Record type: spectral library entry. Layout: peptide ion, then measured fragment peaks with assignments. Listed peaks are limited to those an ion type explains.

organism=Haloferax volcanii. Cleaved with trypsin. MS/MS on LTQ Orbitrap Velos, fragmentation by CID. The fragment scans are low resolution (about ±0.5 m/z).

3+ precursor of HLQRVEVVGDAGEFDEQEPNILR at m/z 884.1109
567.5,68.7% b10^2
612.5,100.0% y5
613.6,53.1% y5 isotope
696.2,56.2% b13^2
741.6,38.5% y6
763.7,16.9% b6
845.7,31.4% y15^2
955.6,17.2% b17^2
961.7,35.7% b8
998.7,63.4% y8
999.7,51.3% y8 isotope
1113.7,19.5% y9
1260.8,27.9% y10
1261.9,29.3% b12
Match confidence: very high

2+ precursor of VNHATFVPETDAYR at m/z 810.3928
422.4,9.0% b4
670.5,12.5% b6
695.2,49.0% y12-H2O^2
704.3,85.4% y12^2
751.6,9.0% b7-H2O
752.6,9.5% b7-NH3
769.7,72.8% b7
801.9,41.1% prec-H2O^2
851.6,100.0% y7
852.6,46.9% y7 isotope
950.7,30.6% y8
951.7,10.6% y8 isotope
1097.7,33.0% y9
1098.7,12.2% y9 isotope
1198.8,29.1% y10
1199.9,18.4% y10 isotope
1211.9,10.5% b11
1269.8,14.5% y11
Match confidence: very high

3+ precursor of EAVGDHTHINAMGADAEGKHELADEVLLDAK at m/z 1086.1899
559.7,22.6% y5
658.6,28.5% y6
677.2,38.0% y12^2
787.6,72.0% y7
788.6,25.3% y7 isotope
829.5,25.1% b8-H2O
869.9,69.1% y16^2
902.7,24.2% y8
929.5,36.7% y26^3
960.6,30.4% b9
973.7,32.6% y9
986.9,36.3% y28^3
1012.9,28.9% b20-H2O^2
1019.8,34.7% y29^3
1056.8,35.0% y20^2
1149.3,40.0% y22^2
1169.3,22.5% b23-H2O^2
1215.7,47.3% y11
1216.7,44.0% y11 isotope
1227.0,27.9% b24-H2O^2 or b24-NH3^2
1236.0,31.8% b24^2
1274.6,58.5% y24^2
1340.9,25.6% b26-H2O^2
1352.9,100.0% y12
1354.0,68.3% y12 isotope
1406.1,28.9% b27^2
1538.1,23.9% y14
Match confidence: very high